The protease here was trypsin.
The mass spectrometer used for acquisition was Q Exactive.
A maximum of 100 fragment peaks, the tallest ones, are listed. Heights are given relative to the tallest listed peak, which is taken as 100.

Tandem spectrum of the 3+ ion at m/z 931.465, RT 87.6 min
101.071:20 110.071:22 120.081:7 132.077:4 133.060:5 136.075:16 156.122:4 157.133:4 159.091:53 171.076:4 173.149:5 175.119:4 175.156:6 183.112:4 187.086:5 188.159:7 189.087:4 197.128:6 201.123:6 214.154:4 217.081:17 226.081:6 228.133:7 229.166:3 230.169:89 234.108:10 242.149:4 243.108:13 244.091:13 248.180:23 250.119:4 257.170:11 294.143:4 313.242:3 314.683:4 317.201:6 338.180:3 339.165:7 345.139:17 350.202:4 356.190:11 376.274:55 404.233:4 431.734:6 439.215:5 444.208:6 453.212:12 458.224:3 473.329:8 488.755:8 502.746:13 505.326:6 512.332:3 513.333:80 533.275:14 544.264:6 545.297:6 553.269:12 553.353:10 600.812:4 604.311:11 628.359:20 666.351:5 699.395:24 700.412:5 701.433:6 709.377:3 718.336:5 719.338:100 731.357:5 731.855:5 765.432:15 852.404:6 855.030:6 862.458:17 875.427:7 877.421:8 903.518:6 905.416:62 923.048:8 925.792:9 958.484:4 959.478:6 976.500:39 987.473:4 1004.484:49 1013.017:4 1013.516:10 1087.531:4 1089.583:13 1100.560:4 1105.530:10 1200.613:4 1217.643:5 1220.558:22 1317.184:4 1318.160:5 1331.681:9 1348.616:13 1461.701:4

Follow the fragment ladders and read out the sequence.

The precursor sits at m/z 931.465 with charge 3+, so the neutral mass is 2791.373 Da.

y series, reading in from the C-terminus, initial value water plus a proton (19.018):
y1 376.274: +357.256 = K(+229.16)
y2 513.333: +137.059 = H
y3 628.359: +115.026 = D
y4 699.395: +71.036 = A
y5 862.458: +163.063 = Y
y6 976.500: +114.042 = N
y7 1089.583: +113.083 = L/I
y8 1217.643: +128.060 = Q
y9 1331.681: +114.038 = N
Gap between the last y ion and the whole peptide (MH+): 1460.70 = a gap, not read here

Stepping through the b ions from the N-terminus, beginning from a proton (1.007):
b1 317.201: +316.194 = S with the terminal +229.16
b2 404.233: +87.032 = S
b3 533.275: +129.042 = E
b4 604.311: +71.036 = A
b5 719.338: +115.027 = D
b6 905.416: +186.078 = W
b7 1004.484: +99.068 = V
b8 1105.530: +101.046 = T
b9 1220.558: +115.028 = D
b10 1348.616: +128.058 = Q
b11 1461.701: +113.085 = L/I

It matches (tmt)-SSEADWVTDQLNQINYADHK(tmt), which is 2791.382 Da by calculation. The masses do not tell L from I, so that choice is not read from the ladders.

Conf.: near certain
What each peak is: {"immonium Q": 101.071, "immonium H": 110.071, "immonium Y": 136.075, "immonium W": 159.091, "int(VT-H2O)": 183.112, "int(SE-CO)": 189.087, "int(VT)": 201.123, "int(QL-CO)": 214.154, "int(SE)": 217.081, "int(LN)": 228.133, "whole tag": 230.169, "int(QL)": 242.149, "int(NQ)": 243.108, "int(DQ)": 244.091, "y2++": 257.170, "y3++": 314.683, "b1": 317.201, "int(TDQ)": 345.139, "y4++": 350.202, "int(QLN)": 356.190, "y1": 376.274, "b2": 404.233, "y5++": 431.734, "int(VTDQ)": 444.208, "int(TDQL)": 458.224, "y6++": 488.755, "y2": 513.333, "b3": 533.275, "y7++": 545.297, "y8-NH3++": 600.812, "b4": 604.311, "y3": 628.359, "y9++": 666.351, "y4": 699.395, "b5": 719.338, "y5": 862.458, "a6": 877.421, "b6": 905.416, "p-NH3+++": 925.792, "y6-H2O": 958.484, "y6-NH3": 959.478, "y6": 976.500, "b7": 1004.484, "b8-H2O": 1087.531, "y7": 1089.583, "b8": 1105.530, "y8-NH3": 1200.613, "y8": 1217.643, "b9": 1220.558, "y9": 1331.681, "b10": 1348.616, "b11": 1461.701}